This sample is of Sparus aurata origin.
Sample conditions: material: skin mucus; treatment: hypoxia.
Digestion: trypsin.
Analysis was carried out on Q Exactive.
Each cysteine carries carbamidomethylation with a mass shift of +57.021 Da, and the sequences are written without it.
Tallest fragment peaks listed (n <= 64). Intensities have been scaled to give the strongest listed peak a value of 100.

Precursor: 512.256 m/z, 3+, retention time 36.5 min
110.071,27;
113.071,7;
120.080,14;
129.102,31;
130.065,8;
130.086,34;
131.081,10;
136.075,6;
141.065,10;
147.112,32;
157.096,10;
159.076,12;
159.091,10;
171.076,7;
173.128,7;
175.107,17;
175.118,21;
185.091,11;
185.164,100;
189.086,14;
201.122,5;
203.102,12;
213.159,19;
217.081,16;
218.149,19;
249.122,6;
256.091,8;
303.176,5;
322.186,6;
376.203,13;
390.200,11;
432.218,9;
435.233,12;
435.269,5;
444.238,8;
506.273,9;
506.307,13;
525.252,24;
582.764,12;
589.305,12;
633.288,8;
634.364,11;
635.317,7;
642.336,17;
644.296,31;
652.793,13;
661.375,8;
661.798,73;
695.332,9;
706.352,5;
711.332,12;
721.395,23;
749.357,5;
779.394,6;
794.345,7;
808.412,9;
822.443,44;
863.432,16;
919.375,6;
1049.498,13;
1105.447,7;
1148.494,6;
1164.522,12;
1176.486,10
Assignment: LVGTDGESDRTWAK
Reliability: 0.99
Formula: C65H103N19O24 | Theoretical neutral mass: 1533.7423 Da | Bond coverage: 9 of 13 | Order not fixed by the main ion series: G6-E7, S8-D9, R10-W12
Marked peaks:
- a2, 185.164
- y12^2, 661.798
- y1-NH3, 130.086
- y1, 147.112
- y1-H2O, 129.102
- y9^2, 525.252
- b2, 213.159
- y2, 218.149
- y7, 863.432
- internal TD, 217.081
- internal TD-CO, 189.086
- y9, 1049.498
- y12-H2O^2, 652.793
- y13^2, 711.332
- internal GT, 159.076
- y10, 1164.522
- y10^2, 582.764
- internal GT-H2O, 141.065
- internal VG, 157.096
- internal GT-CO, 131.081
- imm(W), 159.091
- y7^2, 432.218
- y5, 661.375
- y11^2, 633.288
- y5-H2O^2, 322.186
- y2-NH3, 201.122
Looks chimeric with: TTTSQAIFR, 2+, precursor 512.77. Ions: y1 175.118, b2 203.102, y3 435.269, y4 506.307, y5 634.364, y6 721.395, y7 822.443